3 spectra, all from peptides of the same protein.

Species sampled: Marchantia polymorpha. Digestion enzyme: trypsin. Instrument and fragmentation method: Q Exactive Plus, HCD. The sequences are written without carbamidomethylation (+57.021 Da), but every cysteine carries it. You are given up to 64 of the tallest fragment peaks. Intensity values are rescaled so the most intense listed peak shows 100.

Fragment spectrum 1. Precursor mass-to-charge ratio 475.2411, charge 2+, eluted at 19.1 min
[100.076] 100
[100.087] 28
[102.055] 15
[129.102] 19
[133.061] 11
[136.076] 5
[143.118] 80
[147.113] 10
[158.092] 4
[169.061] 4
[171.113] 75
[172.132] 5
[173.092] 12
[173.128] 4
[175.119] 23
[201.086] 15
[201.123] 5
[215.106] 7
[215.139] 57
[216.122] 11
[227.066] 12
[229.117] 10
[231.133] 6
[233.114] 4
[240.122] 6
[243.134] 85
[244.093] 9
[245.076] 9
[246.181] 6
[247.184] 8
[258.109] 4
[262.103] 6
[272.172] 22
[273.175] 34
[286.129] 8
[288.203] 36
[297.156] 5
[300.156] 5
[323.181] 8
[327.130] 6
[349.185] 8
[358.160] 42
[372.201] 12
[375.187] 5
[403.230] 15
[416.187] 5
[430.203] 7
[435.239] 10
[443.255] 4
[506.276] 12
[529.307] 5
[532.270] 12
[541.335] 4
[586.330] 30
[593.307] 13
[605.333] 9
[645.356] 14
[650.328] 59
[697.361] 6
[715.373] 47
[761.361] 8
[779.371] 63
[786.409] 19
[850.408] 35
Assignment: VAEGSAM[Oxidation]IR (confidence 99%)
Assigned peaks: immonium E = 102.055, a2 = 143.118, y1-17 = 158.092, b2 = 171.113, y1 = 175.119, int. AEG = 258.109, y2 = 288.203, y5^2 = 297.156, b3 = 300.156, y3 = 435.239, y4 = 506.276, y5-64 = 529.307, y6-64 = 586.330, y5 = 593.307, y6 = 650.328, y7-64 = 715.373, y7-18 = 761.361, y7 = 779.371, y8-64 = 786.409, y8 = 850.408

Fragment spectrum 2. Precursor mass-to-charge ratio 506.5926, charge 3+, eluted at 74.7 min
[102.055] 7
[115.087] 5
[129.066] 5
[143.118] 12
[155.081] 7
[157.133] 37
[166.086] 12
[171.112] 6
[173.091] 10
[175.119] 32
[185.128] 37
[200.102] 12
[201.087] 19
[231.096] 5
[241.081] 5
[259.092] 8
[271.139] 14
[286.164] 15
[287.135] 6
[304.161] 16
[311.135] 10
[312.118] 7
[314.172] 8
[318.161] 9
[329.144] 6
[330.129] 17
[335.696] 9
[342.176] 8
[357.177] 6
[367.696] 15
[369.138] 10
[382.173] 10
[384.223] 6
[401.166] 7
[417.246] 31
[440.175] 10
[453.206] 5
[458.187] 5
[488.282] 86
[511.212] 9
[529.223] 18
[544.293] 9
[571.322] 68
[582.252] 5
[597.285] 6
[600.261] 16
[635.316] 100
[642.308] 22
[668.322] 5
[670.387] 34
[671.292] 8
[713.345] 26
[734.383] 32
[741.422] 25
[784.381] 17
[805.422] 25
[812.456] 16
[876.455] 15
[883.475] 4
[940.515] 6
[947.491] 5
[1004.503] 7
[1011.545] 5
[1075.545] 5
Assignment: IAEEAGAAAVM[Oxidation]ALER (confidence 99%)
Assigned peaks: immonium E = 102.055, int. AG = 129.066, int. AV-28 = 143.118, a2 = 157.133, int. AV = 171.112, int. AE-28 = 173.091, y1 = 175.119, b2 = 185.128, int. AGA = 200.102, int. AE = 201.087, int. EE-28 = 231.096, int. EE-18 = 241.081, int. EE = 259.092, int. AGAA = 271.139, y5-64^2 = 286.164, y2-17 = 287.135, y2 = 304.161, int. AEE-18 = 312.118, b3 = 314.172, y5^2 = 318.161, int. EAGA = 329.144, int. AEE = 330.129, y6-64^2 = 335.696, y6^2 = 367.696, int. AEEA = 401.166, y3 = 417.246, y4 = 488.282, y5-64 = 571.322, y5 = 635.316, b7 = 642.308, y6-64 = 670.387, b8 = 713.345, y6 = 734.383, y7-64 = 741.422, b9 = 784.381, y7 = 805.422, y8-64 = 812.456, y8 = 876.455, y10-64 = 940.515, y9 = 947.491, y11 = 1075.545

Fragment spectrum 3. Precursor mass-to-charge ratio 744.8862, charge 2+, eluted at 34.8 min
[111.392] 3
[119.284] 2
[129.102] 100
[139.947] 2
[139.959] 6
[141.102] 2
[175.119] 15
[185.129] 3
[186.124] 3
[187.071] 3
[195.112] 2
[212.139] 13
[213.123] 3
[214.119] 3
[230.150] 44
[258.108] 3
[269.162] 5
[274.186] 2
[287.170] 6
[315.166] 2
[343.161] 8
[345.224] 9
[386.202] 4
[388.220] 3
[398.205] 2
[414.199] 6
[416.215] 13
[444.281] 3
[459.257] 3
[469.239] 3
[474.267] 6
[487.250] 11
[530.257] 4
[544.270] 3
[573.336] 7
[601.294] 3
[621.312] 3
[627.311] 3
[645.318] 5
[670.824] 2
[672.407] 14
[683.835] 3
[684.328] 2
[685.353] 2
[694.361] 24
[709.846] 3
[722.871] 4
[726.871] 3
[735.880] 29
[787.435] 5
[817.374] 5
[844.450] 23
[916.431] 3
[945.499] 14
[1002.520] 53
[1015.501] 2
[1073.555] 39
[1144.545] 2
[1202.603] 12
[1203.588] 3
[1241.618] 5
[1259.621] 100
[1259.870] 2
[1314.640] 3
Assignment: TKGEAGTGDVVEAVR (confidence 99%)
Assigned peaks: y1 = 175.119, int. KG = 186.124, int. GE = 187.071, b2-18 = 212.139, b2-17 = 213.123, b2 = 230.150, int. GEA = 258.108, b3-18 = 269.162, y2 = 274.186, b3 = 287.170, int. KGE = 315.166, b8-17^2 = 343.161, y3 = 345.224, int. KGEA = 386.202, a4 = 388.220, b4-18 = 398.205, b4 = 416.215, a5 = 459.257, b5-18 = 469.239, y4 = 474.267, b5 = 487.250, b6 = 544.270, y5 = 573.336, y13-18^2 = 621.312, b7-18 = 627.311, b7 = 645.318, y6 = 672.407, b8-18 = 684.328, y14-18^2 = 685.353, y14^2 = 694.361, precursor-18^2 = 735.880, y7 = 787.435, b9 = 817.374, y8 = 844.450, b10 = 916.431, y9 = 945.499, y10 = 1002.520, b11 = 1015.501, y11 = 1073.555, b12 = 1144.545, y12 = 1202.603, y13-18 = 1241.618, y13 = 1259.621, b14 = 1314.640

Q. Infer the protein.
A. pyridoxal 5'-phosphate synthase (glutamine hydrolyzing) (AXG93_2590s1040, A0A176VQC0).

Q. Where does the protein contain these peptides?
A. IAEEAGAAAVMALER (49-63), VAEGSAMIR (155-163), TKGEAGTGDVVEAVR (164-178).

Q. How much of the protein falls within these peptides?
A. Coverage 10% (39/383 residues).